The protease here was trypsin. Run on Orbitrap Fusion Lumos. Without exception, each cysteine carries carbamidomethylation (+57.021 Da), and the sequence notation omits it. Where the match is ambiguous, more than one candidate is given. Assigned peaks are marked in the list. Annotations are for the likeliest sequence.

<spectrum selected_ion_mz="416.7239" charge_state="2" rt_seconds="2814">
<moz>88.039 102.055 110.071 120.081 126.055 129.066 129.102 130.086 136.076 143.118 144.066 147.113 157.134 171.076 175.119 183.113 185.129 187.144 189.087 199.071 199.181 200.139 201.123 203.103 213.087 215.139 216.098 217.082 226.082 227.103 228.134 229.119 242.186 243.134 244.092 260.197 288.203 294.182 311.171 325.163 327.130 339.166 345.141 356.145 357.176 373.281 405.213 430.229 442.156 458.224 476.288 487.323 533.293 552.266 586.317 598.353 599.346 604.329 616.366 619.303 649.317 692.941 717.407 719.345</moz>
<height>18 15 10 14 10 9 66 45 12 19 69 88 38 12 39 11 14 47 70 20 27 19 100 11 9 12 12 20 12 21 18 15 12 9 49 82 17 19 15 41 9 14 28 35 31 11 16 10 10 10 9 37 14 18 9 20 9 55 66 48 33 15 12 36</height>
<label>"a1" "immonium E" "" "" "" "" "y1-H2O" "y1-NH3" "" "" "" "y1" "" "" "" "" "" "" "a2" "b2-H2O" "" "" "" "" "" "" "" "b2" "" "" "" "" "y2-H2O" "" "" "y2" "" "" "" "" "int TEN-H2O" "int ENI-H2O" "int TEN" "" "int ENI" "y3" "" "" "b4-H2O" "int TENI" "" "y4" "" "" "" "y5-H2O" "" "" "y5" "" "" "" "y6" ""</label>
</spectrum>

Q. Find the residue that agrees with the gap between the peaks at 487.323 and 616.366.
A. The observed gap, 129.043, agrees with the residue mass of glutamate (E), 129.043.

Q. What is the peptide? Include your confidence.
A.
* DTENILK - 90%

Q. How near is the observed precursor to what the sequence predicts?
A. Against the calculated m/z of 416.7242, the error is -0.7 ppm.

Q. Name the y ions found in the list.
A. y1, y2, y3, y4, y5 and y6.